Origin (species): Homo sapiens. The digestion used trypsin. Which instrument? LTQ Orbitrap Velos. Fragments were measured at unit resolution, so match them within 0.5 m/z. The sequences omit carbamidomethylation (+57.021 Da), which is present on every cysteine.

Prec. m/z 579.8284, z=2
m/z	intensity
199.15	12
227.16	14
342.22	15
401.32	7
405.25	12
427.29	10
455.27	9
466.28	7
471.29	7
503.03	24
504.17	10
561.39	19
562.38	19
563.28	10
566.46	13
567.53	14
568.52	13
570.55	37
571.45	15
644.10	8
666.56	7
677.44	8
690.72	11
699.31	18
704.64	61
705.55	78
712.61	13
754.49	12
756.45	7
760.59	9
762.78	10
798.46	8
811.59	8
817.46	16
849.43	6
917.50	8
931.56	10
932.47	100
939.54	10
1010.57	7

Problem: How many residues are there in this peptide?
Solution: 10 residues.

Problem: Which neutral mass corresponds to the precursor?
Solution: 1157.642 Da; that is (m/z − 1.00728) times 2.

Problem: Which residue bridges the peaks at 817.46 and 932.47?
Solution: The observed gap, 115.01, agrees with the residue mass of aspartate (D), 115.03.

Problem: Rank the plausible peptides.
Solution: LLDIEGLYSK[Label:13C(6)15N(2)]
How sure: firm

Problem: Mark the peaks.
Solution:
199.15,a2
227.16,b2
342.22,b3
405.25,y3
427.29,a4
455.27,b4
570.55,parent-H2O²⁺
754.49,b7
817.46,y7
917.50,b8
932.47,y8